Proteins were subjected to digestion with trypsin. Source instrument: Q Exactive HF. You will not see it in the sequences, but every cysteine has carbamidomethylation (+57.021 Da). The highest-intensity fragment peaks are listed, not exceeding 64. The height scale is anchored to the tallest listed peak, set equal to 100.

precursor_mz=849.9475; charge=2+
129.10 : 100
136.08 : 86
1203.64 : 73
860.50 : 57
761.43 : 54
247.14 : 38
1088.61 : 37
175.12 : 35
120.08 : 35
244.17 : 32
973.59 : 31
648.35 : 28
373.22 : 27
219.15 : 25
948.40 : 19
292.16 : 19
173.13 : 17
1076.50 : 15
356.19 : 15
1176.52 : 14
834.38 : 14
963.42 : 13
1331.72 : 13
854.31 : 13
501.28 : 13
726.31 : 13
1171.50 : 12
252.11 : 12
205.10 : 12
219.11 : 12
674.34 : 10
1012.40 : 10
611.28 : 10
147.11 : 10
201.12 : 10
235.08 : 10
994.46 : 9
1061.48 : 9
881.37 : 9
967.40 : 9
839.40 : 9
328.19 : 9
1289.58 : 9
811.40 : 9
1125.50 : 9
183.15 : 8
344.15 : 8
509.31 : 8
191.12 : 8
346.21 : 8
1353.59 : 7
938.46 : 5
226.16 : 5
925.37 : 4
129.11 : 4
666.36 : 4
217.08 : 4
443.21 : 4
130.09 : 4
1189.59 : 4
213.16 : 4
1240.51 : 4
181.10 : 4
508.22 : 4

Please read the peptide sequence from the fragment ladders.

At charge 2+, a precursor m/z of 849.9475 gives a neutral mass of 1697.880 Da.

y fragments, read from the C-terminus, starting with one water and one proton (19.018):
y1 175.12: +156.10 = R
y3 373.22: +198.10 = perhaps P + T (order unknown)
y4 501.28: +128.06 = Q
y5 648.35: +147.07 = F
y6 761.43: +113.08 = L/I
y7 860.50: +99.07 = V
y8 973.59: +113.09 = L/I
y9 1088.61: +115.02 = D
y10 1203.64: +115.03 = D
y11 1331.72: +128.08 = K
Remaining mass between the last y ion and MH+: 367.17 = a gap (residues unknown)

The b-ion series, read from the N-terminus, with a start of 1.007 (one proton):
b2 205.10: +204.09 = perhaps F + G (order unknown)
b ion 611.28: +406.18 = a gap (residues unknown)
b ion 726.31: +115.03 = D
b ion 839.40: +113.09 = L/I
b ion 938.46: +99.06 = V

The complement of y 1331.72 lies 163.08 from b 205.10: Y

So far the sequence reads {204.09}YKDDLVLFQ{198.10}R, with masses in place of the unread parts. Leu and Ile weigh the same, so both are written L.

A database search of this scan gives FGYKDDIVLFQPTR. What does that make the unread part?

FG accounts for the 204.09 gap (calc. 204.090).
PT accounts for the 198.10 gap (calc. 198.100).
Its calculated mass is 1697.878 Da, and the precursor gives 1697.880.

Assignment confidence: 0.99
Ion assignments:
- 120.08: imm F
- 129.11: imm R
- 136.08: imm Y
- 175.12: y1
- 205.10: b2
- 213.16: int(IV)
- 292.16: int(YK)
- 328.19: int(DIV)
- 344.15: int(DDI)
- 356.19: y3-NH3
- 373.22: y3
- 443.21: int(DDIV)
- 501.28: y4
- 611.28: b5
- 648.35: y5
- 666.36: y11^2
- 726.31: b6
- 761.43: y6
- 811.40: a7
- 839.40: b7
- 860.50: y7
- 938.46: b8
- 973.59: y8
- 1088.61: y9
- 1203.64: y10
- 1331.72: y11